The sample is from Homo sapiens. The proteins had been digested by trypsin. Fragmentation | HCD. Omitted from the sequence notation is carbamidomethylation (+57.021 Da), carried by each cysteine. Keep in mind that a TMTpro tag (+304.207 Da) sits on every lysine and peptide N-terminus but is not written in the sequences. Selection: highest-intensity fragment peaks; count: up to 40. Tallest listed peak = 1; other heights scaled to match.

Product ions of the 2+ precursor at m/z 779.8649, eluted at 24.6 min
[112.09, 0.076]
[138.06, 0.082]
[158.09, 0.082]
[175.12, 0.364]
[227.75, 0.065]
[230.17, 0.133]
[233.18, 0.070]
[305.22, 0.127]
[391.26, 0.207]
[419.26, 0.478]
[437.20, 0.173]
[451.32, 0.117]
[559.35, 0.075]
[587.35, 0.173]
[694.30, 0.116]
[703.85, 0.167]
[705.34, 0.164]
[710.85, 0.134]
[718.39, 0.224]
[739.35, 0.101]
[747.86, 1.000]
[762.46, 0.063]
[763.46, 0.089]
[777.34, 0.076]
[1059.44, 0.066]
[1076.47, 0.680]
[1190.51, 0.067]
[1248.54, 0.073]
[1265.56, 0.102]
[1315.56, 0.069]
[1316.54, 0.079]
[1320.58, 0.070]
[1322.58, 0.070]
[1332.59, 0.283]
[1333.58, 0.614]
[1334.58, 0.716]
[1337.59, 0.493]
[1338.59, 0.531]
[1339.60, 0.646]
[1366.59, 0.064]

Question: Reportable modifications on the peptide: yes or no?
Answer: Yes: oxidation on M5.

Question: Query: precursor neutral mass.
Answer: With 1.00728 as the proton mass, (m/z − 1.00728) × 2 = 1557.715 Da.

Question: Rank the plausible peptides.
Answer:
1) NPAMM(+15.99)QEMMR (prob. 98%)

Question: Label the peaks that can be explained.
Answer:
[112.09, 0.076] [imm. R-17]
[138.06, 0.082] [?]
[158.09, 0.082] [y1-17]
[175.12, 0.364] [y1]
[227.75, 0.065] [?]
[230.17, 0.133] [?]
[233.18, 0.070] [?]
[305.22, 0.127] [cleaved tag]
[391.26, 0.207] [a1]
[419.26, 0.478] [b1]
[437.20, 0.173] [y3]
[451.32, 0.117] [?]
[559.35, 0.075] [a3]
[587.35, 0.173] [b3]
[694.30, 0.116] [y5]
[703.85, 0.167] [?]
[705.34, 0.164] [?]
[710.85, 0.134] [?]
[718.39, 0.224] [b4]
[739.35, 0.101] [?]
[747.86, 1.000] [p-64^2]
[762.46, 0.063] [?]
[763.46, 0.089] [?]
[777.34, 0.076] [y6-64]
[1059.44, 0.066] [?]
[1076.47, 0.680] [y9-64]
[1190.51, 0.067] [?]
[1248.54, 0.073] [?]
[1265.56, 0.102] [?]
[1315.56, 0.069] [?]
[1316.54, 0.079] [?]
[1320.58, 0.070] [?]
[1322.58, 0.070] [?]
[1332.59, 0.283] [?]
[1333.58, 0.614] [?]
[1334.58, 0.716] [?]
[1337.59, 0.493] [?]
[1338.59, 0.531] [?]
[1339.60, 0.646] [?]
[1366.59, 0.064] [b9-18]

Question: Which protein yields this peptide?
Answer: Ubiquilin-4 (UBQLN4, Q9NRR5), residues 254 to 263; number of other genes with the same peptide: 2.

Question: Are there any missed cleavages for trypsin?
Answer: Missed cleavages: none.